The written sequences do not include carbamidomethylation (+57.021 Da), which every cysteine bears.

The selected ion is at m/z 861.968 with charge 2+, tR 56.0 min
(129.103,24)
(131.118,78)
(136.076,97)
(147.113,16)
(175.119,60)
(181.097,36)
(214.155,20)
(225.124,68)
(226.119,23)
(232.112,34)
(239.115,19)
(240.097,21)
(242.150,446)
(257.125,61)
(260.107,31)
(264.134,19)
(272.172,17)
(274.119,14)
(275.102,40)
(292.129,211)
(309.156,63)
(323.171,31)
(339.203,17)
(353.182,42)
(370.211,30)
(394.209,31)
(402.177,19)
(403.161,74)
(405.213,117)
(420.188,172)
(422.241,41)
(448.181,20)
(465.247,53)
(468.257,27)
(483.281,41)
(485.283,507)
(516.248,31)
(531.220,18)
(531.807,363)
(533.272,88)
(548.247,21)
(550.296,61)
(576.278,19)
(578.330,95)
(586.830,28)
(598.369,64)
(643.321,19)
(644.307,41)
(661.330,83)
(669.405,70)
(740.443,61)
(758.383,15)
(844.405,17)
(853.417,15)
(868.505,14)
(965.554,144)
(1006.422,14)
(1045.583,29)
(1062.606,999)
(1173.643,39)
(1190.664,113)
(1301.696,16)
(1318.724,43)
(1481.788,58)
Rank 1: LQYQQPPQAAIPNVR - 99%
Chemical formula: C77H123N23O22
Calculated mass: 1721.9213 Da
Matched intensity: 84%
Backbone bonds with an ion: 11 of 14
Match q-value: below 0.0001
Protein: RRM domain-containing protein (Esi_0370_0009, D8LLT1)
Position in protein: 271-285
Organism: Ectocarpus siliculosus
Precursor neutral mass: 1721.921 Da
Residues the ladder does not order: L1-Q2, P12-V14
Peak labels:
m/z 1062.61: y10
m/z 485.28: y4
m/z 242.15: b2
m/z 531.81: y10^2
m/z 292.13: int QY
m/z 420.19: int QYQ
m/z 965.55: y9
m/z 405.21: b3
m/z 1190.66: y11
m/z 136.08: immonium Y
m/z 578.33: int PPQAAI
m/z 533.27: b4
m/z 661.33: b5
m/z 669.41: y6
m/z 225.12: b2-NH3
m/z 598.37: y5
m/z 740.44: y7
m/z 257.13: int QQ
m/z 175.12: y1
m/z 1481.79: y13
m/z 465.25: int PPQAA
m/z 1318.72: y12
m/z 483.28: y9^2
m/z 644.31: b5-NH3
m/z 1173.64: y11-NH3
m/z 516.25: b4-NH3
m/z 323.17: int QPP
m/z 394.21: int PPQA
m/z 1045.58: y10-NH3
m/z 468.26: y4-NH3
m/z 226.12: int QP
m/z 548.25: int QYQQ
m/z 214.16: a2
m/z 264.13: int QY-CO
m/z 643.32: b5-H2O
m/z 1301.70: y12-NH3
m/z 758.38: b6
m/z 868.51: y8

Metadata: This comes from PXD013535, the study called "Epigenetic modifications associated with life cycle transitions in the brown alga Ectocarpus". The sample comes from Ectocarpus siliculosus. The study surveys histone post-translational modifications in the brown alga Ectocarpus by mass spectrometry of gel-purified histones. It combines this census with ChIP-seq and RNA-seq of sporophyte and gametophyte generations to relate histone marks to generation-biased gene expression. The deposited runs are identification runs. The sample: strain: Ec32; material: histones from isolated nuclei; extract: acid-extracted histones, SDS-PAGE gel band, protease digest. Peptides were generated by digestion with trypsin. Fragmentation: HCD; instrument: Q Exactive HF-X.